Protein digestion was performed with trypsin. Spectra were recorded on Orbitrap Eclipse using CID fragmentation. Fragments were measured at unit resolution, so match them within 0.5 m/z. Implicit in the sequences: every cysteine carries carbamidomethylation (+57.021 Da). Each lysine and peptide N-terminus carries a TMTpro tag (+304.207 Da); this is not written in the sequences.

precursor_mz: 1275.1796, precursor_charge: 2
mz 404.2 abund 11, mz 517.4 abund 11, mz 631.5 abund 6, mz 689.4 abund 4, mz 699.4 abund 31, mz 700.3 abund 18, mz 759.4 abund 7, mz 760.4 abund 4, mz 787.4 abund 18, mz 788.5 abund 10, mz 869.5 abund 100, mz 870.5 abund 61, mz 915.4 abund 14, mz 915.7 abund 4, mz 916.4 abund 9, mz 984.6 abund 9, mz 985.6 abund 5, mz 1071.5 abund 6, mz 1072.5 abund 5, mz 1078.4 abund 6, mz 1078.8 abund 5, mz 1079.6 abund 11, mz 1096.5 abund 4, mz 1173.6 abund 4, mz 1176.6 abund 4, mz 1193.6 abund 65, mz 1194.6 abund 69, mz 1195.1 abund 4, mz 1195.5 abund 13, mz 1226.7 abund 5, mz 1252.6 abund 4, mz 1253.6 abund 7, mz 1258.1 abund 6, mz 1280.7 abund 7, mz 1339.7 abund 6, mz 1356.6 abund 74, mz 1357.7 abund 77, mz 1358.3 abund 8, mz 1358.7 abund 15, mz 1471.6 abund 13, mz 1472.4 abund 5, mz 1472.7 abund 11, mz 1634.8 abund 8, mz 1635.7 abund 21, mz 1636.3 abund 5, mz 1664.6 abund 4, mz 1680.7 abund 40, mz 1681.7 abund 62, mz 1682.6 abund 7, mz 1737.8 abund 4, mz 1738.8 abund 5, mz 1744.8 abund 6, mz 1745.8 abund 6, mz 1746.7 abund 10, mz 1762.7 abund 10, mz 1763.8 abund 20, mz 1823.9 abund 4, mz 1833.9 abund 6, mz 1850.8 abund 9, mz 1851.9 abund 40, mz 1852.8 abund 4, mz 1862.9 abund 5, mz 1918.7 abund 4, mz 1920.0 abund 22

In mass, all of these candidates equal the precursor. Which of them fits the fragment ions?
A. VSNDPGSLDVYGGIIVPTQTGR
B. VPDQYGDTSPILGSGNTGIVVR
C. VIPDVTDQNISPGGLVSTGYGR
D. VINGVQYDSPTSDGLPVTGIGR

Option D, VINGVQYDSPTSDGLPVTGIGR. Matches among the b and y ions: 4 for A, 3 for B, 3 for C and 20 for D.

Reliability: 0.99
Peak labels:
ion	m/z
b1	404.2
b2	517.4
b3	631.5
y7	699.4
y7 iso1	700.3
a5	759.4
b5	787.4
b5 iso1	788.5
y9	869.5
y9 iso1	870.5
b6	915.4
y10	984.6
y10 iso1	985.6
y11	1071.5
y11 iso1	1072.5
b7	1078.4
b8-NH3	1176.6
b8	1193.6
b9	1280.7
y14-NH3	1339.7
y14	1356.6
y14 iso1	1357.7
y15	1471.6
y16	1634.8
b13	1680.7
b14	1737.8
y17-H2O	1744.8
y17	1762.7
b15-NH3	1833.9
b15	1850.8
a16	1920.0